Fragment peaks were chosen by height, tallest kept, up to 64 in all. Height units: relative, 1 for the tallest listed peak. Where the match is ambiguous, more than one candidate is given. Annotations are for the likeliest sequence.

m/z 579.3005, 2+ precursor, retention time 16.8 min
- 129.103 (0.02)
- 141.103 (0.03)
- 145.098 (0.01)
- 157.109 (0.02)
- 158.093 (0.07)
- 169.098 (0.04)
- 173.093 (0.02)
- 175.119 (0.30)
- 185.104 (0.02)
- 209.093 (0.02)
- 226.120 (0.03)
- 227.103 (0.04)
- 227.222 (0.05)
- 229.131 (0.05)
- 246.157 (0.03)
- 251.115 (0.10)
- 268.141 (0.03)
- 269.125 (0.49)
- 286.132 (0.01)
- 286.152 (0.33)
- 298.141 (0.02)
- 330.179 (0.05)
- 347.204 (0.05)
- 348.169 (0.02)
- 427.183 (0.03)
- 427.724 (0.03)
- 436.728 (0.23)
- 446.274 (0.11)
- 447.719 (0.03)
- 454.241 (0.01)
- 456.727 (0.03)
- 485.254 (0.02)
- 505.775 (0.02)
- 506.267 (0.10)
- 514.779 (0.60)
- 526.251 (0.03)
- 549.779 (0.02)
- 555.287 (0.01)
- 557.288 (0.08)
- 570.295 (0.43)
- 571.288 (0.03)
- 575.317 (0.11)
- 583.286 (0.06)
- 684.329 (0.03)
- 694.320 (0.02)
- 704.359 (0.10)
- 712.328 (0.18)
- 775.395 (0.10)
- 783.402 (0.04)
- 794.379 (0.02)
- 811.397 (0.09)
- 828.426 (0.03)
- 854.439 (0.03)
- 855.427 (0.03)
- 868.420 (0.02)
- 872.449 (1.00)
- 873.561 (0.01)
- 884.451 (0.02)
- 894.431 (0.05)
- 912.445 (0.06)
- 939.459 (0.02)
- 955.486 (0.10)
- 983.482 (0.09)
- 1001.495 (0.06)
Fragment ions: int. PA-CO at 141.103, int. TA-CO at 145.098, y1-H2O at 157.109, y1-NH3 at 158.093, int. PA at 169.098, int. TA at 173.093, y1 at 175.119, y2-NH3 at 229.131, y2 at 246.157, b2-H2O at 268.141, b2-NH3 at 269.125, b2 at 286.152, int. PAE at 298.141, y3-NH3 at 330.179, y3 at 347.204, int. PAEE at 427.183, y8-H2O 2+ at 427.724, y8 2+ at 436.728, y4 at 446.274, b8-H2O 2+ at 447.719, b4 at 454.241, b8 2+ at 456.727, y9-H2O 2+ at 505.775, y9-NH3 2+ at 506.267, y9 2+ at 514.779, int. PAEEV at 526.251, a5 at 555.287, precursor-H2O 2+ at 570.295, y5 at 575.317, b5 at 583.286, a6 at 684.329, b6-H2O at 694.320, y6 at 704.359, b6 at 712.328, y7 at 775.395, a7 at 783.402, b7 at 811.397, y8-H2O at 854.439, y8-NH3 at 855.427, y8 at 872.449, a8 at 884.451, b8-H2O at 894.431, b8 at 912.445, a9 at 955.486, b9 at 983.482
Proposed sequence: ERPAEEVTAR
Conf.: confident
Alternative assignments: -
Mods: none
Bonds covered: 9 of 9
Protein: MICOS complex subunit MIC60 (immt, Q6PFS4)
Location: 205-214
Taxon: Danio rerio
Observed mass: 1156.586 Da
Order not fixed by the main ion series: none

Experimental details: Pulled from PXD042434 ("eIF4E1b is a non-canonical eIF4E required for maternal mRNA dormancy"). Sample: Danio rerio. The study asks how the germline-specific cap-binding protein eIF4E1b stores and represses maternal mRNAs in zebrafish. Interaction partners were identified by anti-GFP immunoprecipitation with mass spectrometry from oocytes and embryos expressing GFP-tagged eIF4E1b or eIF4E1c, with wild-type lysates as bead controls. TMT proteomics of embryo stages and proteomics of mutant gonads were also performed. Digest: trypsin. MS2 fragmentation method: HCD.